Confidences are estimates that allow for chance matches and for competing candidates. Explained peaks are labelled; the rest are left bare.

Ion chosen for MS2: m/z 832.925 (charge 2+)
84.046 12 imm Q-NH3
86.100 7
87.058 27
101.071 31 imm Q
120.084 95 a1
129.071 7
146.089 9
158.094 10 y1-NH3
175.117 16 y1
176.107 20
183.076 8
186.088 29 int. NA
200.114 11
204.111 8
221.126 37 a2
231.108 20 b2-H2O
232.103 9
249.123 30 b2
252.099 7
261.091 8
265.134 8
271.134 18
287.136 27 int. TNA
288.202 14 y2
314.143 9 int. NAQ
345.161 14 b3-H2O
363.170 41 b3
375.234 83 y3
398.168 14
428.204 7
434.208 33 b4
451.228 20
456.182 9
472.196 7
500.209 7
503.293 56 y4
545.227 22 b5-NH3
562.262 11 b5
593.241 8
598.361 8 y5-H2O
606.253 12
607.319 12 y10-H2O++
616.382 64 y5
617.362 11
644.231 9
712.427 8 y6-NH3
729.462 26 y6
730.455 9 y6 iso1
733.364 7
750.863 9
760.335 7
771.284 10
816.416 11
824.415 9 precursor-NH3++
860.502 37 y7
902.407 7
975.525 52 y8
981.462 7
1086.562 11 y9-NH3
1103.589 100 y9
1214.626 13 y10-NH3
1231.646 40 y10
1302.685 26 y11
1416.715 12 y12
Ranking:
- FTNAQQDMLLQSLR, very strong, 99%
Modifications: none; Calculated monoisotopic mass: 1663.8352 Da; Matched intensity: 77%; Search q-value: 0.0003; Source protein: malate dehydrogenase (LOC725281, A0A7M7ILM9); Organism: Apis mellifera

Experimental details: The sample was prepared from Apis mellifera. The study catalogues the proteins of honeybee sperm. Sperm was separated from seminal fluid of pooled ejaculates from sexually mature males and analysed by 2D PAGE with LC-MS of spots and by gel-free MudPIT. Experimental condition: material: sperm; time: adult male, 2-3 weeks after emergence; method: MudPIT, strong cation exchange then C18, Agilent QTOF. Proteolysis was carried out with trypsin.